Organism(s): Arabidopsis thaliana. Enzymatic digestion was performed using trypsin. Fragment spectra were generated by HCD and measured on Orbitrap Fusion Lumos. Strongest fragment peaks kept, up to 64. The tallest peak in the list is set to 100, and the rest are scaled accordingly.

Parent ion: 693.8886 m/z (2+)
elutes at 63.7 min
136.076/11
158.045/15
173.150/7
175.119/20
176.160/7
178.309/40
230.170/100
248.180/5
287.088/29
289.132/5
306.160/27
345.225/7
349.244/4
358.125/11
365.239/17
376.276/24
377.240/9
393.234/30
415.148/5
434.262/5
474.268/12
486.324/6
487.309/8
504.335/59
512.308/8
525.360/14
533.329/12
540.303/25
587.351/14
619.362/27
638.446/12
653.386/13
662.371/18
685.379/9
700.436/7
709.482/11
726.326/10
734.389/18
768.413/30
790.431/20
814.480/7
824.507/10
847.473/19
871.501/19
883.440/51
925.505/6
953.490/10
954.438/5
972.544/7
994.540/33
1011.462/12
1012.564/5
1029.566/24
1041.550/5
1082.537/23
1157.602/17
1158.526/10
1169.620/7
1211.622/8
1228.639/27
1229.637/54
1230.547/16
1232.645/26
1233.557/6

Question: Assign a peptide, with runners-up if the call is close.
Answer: (+229.16)-YFLDDQK(+229.16), confident, 99%

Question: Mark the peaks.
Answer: 230.170 = whole tag | 504.335 = y2+ | 883.440 = b5+ | 994.540 = y6+ | 768.413 = b4+ | 393.234 = b1+ | 619.362 = y3+ | 540.303 = b2+ | 376.276 = y1+ | 847.473 = y5+ | 734.389 = y4+ | 365.239 = a1+ | 653.386 = b3+ | 136.076 = immonium Y | 685.379 = prec-NH3++ | 487.309 = y2-NH3+ | 512.308 = a2+ | 486.324 = y2-H2O+